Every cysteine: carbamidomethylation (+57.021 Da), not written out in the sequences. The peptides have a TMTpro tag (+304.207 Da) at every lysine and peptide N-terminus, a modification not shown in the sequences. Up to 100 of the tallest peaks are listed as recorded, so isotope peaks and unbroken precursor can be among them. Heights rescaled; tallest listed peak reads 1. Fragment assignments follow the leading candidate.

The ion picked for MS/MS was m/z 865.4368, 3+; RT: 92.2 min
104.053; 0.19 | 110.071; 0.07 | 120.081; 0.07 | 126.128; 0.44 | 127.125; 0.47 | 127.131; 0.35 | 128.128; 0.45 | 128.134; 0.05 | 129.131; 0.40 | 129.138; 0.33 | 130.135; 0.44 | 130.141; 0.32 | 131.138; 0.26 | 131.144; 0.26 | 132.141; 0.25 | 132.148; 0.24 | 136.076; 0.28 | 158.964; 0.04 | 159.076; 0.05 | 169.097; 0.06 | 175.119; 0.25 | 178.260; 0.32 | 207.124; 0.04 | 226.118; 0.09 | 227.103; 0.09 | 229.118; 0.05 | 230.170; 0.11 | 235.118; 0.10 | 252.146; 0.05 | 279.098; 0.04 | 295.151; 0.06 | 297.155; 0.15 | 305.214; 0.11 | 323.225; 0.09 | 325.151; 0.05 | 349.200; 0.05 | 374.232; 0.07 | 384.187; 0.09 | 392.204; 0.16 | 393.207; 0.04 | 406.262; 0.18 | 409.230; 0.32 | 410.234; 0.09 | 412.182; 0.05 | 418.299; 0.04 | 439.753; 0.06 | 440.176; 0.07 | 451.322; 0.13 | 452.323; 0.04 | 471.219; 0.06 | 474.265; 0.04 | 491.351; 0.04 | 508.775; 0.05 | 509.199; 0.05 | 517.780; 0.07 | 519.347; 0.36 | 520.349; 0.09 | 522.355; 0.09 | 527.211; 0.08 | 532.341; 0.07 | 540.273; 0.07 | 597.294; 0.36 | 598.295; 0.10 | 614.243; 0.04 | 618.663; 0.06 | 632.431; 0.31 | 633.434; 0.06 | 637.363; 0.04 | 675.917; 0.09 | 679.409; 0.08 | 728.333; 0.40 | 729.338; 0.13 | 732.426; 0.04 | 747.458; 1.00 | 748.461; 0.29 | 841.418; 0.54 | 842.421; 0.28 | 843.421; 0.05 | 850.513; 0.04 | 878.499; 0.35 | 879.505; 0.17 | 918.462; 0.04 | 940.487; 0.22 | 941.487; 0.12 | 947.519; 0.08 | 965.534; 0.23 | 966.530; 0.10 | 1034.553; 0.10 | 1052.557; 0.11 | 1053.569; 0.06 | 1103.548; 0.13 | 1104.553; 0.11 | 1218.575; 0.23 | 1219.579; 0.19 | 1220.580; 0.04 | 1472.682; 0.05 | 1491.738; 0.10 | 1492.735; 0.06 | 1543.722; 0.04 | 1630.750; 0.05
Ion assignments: 104.053 imm. M, 110.071 imm. H, 126.128 tag reporter, 127.125 tag reporter, 127.131 tag reporter, 128.128 tag reporter, 128.134 tag reporter, 129.131 tag reporter, 129.138 tag reporter, 130.135 tag reporter, 130.141 tag reporter, 131.138 tag reporter, 131.144 tag reporter, 132.141 tag reporter, 132.148 tag reporter, 136.076 imm. Y, 159.076 internal SA, 175.119 y1, 207.124 internal PH-CO, 229.118 internal ID, 235.118 internal PH, 279.098 internal DY, 295.151 y2-NH3, 305.214 cleaved tag, 325.151 internal AN(-nh3)GV, 392.204 y3-NH3, 393.207 y3-NH3 isotope, 406.262 b1, 409.230 y3, 410.234 y3 isotope, 491.351 a2, 519.347 b2, 520.349 b2 isotope, 540.273 y4, 597.294 y5, 598.295 y5 isotope, 632.431 b3, 633.434 b3 isotope, 728.333 y6, 729.338 y6 isotope, 747.458 b4, 748.461 b4 isotope, 841.418 y7, 842.421 y7 isotope, 843.421 y7 2nd isotope, 878.499 b5, 879.505 b5 isotope, 940.487 y8, 941.487 y8 isotope, 947.519 b6-H2O, 965.534 b6, 966.530 b6 isotope, 1034.553 b7-H2O, 1052.557 b7, 1053.569 b7 isotope, 1103.548 y9, 1104.553 y9 isotope, 1218.575 y10, 1219.579 y10 isotope, 1220.580 y10 2nd isotope, 1491.738 b12, 1492.735 b12 isotope
Hits:
* TIIDMSSAN(-nh3)GVDYVIMGMPHR | 35%

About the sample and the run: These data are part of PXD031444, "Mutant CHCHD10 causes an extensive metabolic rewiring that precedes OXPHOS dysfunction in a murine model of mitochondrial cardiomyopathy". This one is from Mus musculus. Sample details: material: heart. The protease used was trypsin. The spectra come from Orbitrap Fusion Lumos, and fragmentation was by HCD.